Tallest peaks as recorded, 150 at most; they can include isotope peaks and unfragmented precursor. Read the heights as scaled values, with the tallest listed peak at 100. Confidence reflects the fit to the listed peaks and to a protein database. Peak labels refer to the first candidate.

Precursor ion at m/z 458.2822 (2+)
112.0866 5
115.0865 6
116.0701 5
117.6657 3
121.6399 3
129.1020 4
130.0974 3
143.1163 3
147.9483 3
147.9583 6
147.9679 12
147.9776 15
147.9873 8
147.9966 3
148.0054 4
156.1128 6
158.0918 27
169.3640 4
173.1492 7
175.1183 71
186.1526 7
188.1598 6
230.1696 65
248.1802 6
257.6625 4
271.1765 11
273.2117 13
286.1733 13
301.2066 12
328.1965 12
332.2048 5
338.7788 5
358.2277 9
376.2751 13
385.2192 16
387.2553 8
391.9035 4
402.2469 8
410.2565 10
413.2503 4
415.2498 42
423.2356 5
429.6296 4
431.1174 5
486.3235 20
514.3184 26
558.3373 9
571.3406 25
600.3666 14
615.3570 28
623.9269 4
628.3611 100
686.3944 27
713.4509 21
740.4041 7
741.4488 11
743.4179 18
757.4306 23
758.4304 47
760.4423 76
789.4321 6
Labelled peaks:
ion	m/z
immonium R-NH3	112.09
y1-NH3+	158.09
y1+	175.12
cleaved tag	230.17
y2-NH3+	271.18
a1+	273.21
b1+	301.21
y3-NH3+	328.20
b2+	358.23
y4-NH3+	385.22
a3+	387.26
y4+	402.25
b3+	415.25
a4+	486.32
b4+	514.32
y6+	558.34
b5+	571.34
a6+	600.37
y7+	615.36
b6+	628.36
a7+	713.45
b7+	741.45
Top hit: (tmt)-AGGVGGLR
Confidence: 99%
Mods: a TMT 6/10/11-plex tag on the N-terminus | Chemical formula: C36[13C]4H71N12[15N]O11 | Monoisotopic mass: 914.5501 Da | Protein: Nucleoplasmin-3 (NPM3, A0A8I3P7A1) | Position in protein: 46-53 | Species: Canis lupus | Observed mass: 914.550 Da | Residues whose order the peaks leave open: none

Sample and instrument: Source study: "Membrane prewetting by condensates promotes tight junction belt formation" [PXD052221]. The analysed material came from Canis lupus familiaris. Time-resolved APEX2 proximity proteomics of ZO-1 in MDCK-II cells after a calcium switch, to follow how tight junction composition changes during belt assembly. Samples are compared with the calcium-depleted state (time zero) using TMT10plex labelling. Recorded for this sample: strain: MDCK-II. The proteins underwent trypsin digestion. These spectra were measured on Orbitrap Fusion Lumos.